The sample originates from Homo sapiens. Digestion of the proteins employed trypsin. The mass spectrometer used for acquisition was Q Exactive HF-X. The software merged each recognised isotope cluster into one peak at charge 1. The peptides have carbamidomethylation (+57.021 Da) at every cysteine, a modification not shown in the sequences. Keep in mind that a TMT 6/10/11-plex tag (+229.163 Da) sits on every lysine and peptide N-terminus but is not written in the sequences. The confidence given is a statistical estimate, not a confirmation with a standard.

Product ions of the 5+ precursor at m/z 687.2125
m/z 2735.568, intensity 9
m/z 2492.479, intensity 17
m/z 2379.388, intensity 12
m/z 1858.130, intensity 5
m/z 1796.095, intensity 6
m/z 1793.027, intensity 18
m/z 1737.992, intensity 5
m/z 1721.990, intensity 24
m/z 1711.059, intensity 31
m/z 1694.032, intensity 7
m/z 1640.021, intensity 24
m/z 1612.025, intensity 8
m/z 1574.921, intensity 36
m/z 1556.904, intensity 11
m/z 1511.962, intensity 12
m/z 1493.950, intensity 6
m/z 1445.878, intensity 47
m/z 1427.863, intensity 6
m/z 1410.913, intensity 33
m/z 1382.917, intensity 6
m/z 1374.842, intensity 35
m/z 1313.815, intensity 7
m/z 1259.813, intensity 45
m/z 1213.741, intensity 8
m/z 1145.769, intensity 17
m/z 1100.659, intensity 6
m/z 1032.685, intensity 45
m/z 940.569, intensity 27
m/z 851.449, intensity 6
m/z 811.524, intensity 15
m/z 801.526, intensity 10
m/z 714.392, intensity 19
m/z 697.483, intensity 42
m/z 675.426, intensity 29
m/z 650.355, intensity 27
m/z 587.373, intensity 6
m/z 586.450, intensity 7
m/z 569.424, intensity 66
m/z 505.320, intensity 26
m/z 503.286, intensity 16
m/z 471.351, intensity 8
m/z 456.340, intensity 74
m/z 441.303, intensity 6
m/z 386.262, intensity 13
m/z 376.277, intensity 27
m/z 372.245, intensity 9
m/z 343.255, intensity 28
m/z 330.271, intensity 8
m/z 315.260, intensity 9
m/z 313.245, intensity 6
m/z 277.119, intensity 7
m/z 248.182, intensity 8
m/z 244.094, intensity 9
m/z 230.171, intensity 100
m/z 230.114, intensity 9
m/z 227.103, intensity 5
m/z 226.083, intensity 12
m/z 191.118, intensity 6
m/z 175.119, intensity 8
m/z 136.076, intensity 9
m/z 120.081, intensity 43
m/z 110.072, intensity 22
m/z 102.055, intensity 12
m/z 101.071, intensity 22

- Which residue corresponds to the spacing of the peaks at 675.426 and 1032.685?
  Difference 357.259, in line with lysine (K) with a TMT 6/10/11-plex tag (residue mass 357.258).

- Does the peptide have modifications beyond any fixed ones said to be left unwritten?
  No.

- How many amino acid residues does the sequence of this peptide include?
  Its length is 22 residues.

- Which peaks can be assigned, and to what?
  imm Q = 101.071, imm E = 102.055, imm F = 120.081, internal NE-H2O = 226.083, internal TQ = 230.114, cleaved tag = 230.171, internal NE = 244.094, internal FE = 277.119, a1 = 315.260, b1 = 343.255, y1 = 376.277, b2 = 456.340, internal LK = 471.351, y2 = 505.320, b3 = 569.424, internal KTQ = 587.373, y4 = 675.426, b4 = 697.483, b5 = 811.524, b6 = 940.569, y5 = 1032.685, y6 = 1145.769, y7 = 1259.813, y8 = 1374.842, a8 = 1382.917, b8 = 1410.913, y9-H2O = 1427.863, y9 = 1445.878, b9-H2O = 1493.950, b9 = 1511.962, y10-H2O = 1556.904, y10 = 1574.921, a10 = 1612.025, b10 = 1640.021, b11-NH3 = 1694.032, b11 = 1711.059, y11 = 1721.990, y12 = 1793.027, b12 = 1858.130, y15 = 2379.388, y16 = 2492.479, y18 = 2735.568

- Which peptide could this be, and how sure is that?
  LLLQNELKTQAFEADNLKGLEK
Estimated confidence: near certain, 99%

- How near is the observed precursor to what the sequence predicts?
  The expected m/z is 687.2115, making the error +1.5 ppm.